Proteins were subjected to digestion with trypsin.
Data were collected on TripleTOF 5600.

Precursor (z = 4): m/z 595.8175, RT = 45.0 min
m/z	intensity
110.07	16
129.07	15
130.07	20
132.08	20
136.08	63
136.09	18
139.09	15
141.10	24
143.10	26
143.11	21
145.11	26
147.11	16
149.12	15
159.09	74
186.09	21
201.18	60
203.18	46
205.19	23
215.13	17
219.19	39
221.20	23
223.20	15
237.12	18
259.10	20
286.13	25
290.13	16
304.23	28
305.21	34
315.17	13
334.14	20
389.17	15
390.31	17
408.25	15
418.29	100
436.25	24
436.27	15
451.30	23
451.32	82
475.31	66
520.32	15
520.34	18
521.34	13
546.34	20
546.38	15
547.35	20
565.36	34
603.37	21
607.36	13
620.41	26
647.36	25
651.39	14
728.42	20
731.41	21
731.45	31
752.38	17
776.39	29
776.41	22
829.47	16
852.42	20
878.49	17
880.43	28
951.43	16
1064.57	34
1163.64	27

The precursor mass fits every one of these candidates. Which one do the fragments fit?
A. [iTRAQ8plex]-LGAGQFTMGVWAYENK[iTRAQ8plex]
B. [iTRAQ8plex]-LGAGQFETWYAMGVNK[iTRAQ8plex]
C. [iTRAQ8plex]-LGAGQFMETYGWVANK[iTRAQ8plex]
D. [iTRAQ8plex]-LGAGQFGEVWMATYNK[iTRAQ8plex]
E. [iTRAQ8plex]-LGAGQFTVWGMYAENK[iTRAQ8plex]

Select D ([iTRAQ8plex]-LGAGQFGEVWMATYNK[iTRAQ8plex]). Series b and y, matched ions: 8 for A, 8 for B, 8 for C, 12 for D and 8 for E.

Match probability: 99%
Fragment annotation: 136.08 is imm. Y, 159.09 is imm. W, 305.21 is intact tag, 390.31 is a1, 418.29 is b1, 451.32 is y1, 475.31 is b2, 546.34 is b3, 565.36 is y2, 603.37 is b4, 728.42 is y3, 731.45 is b5, 829.47 is y4, 878.49 is b6, 880.43 is y12-H2O++, 1064.57 is b8, 1163.64 is b9